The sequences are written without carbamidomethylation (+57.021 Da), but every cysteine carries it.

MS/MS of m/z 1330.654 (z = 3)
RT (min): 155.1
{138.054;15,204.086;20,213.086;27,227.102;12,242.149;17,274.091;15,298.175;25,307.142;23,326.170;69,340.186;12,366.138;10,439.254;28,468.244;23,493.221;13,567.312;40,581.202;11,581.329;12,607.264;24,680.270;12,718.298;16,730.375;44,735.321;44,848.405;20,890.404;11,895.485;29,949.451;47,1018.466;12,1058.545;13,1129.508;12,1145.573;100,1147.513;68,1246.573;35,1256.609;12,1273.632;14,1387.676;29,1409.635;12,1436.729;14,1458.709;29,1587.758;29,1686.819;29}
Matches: {"(+26.02)-EGILQYCQEVYPELQITNVVEANQPVTIQNWCK": "90%"}
Calculated monoisotopic mass: 3988.9339 Da
Bond coverage: 22 of 32
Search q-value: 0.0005
Taxon: Homo sapiens
Fragment annotation: 213.086 b2; 227.102 PE internal; 242.149 LQ internal; 298.175 a3; 307.142 y2; 326.170 b3; 340.186 PEL internal; 439.254 b4; 468.244 PELQ internal; 493.221 y3; 567.312 b5; 581.202 YCQE internal; 581.329 PELQI internal; 607.264 y4; 718.298 y5-NH3; 730.375 b6; 735.321 y5; 848.405 y6; 890.404 b7; 949.451 y7; 1018.466 b8; 1145.573 y9; 1147.513 b9; 1246.573 b10; 1256.609 y10-NH3; 1273.632 y10; 1387.676 y11; 1409.635 b11; 1458.709 y12; 1587.758 y13; 1686.819 y14

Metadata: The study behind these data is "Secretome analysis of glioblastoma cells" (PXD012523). Material from Homo sapiens was analysed. Experimental condition: strain: LN308 glioblastoma cell line; material: conditioned medium (secretome); medium: serum-free DMEM; extract: ethanol-precipitated proteins, tryptic digest. The sample was digested using trypsin. Tandem mass spectra were obtained on Q Exactive.